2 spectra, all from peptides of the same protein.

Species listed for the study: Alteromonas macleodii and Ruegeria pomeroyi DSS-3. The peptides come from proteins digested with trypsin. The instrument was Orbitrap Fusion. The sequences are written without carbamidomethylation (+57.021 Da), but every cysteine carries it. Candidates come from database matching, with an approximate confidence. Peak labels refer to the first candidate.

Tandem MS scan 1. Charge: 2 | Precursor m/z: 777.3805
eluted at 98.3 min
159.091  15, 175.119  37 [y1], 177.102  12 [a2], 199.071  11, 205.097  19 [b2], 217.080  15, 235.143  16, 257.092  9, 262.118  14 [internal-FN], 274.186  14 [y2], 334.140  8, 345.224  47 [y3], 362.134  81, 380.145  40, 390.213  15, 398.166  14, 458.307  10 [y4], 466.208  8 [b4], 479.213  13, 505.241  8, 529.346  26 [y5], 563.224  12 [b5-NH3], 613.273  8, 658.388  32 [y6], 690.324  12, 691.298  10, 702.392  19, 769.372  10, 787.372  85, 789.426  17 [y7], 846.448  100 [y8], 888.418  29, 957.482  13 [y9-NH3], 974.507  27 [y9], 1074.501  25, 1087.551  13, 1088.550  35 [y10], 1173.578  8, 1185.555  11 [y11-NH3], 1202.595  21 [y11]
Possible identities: {"FGFNNQGMEAIAVR": 0.99}
Likely also present: DTYVWTPGQDGWK (2+, m/z 776.86): b2 (217.080), b3 (380.145), y3 (390.213), b4 (479.213), y4 (505.241), y6 (690.324), y7 (787.372), y8 (888.418), y9 (1074.501)

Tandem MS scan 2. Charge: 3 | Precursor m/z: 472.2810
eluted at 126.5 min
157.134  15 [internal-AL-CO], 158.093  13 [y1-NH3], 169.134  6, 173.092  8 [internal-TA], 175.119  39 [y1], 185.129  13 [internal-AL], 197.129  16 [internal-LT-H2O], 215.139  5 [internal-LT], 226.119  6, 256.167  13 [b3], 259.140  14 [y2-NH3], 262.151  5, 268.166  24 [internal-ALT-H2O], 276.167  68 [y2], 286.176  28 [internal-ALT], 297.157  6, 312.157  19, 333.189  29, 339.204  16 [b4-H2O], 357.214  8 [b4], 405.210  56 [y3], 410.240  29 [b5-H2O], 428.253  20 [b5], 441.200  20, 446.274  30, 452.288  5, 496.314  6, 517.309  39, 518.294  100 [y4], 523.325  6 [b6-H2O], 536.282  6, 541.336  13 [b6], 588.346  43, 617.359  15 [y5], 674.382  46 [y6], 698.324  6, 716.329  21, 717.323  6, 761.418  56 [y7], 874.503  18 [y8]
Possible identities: {"AALTALLSGVIETR": 0.99}
Likely also present: QFPVDEIAALASR (3+, m/z 472.92): y2 (262.151), y3 (333.189), y4 (446.274), y5 (517.309), y6 (588.346), b6 (716.329)

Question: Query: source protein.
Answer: Dihydroorotate dehydrogenase (quinone) (pyrD, Q5LPE1, Ruegeria pomeroyi).

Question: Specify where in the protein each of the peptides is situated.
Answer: FGFNNQGMEAIAVR (110-123), AALTALLSGVIETR (183-196).

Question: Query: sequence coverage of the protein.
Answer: 28 of the 350 residues, or 8%.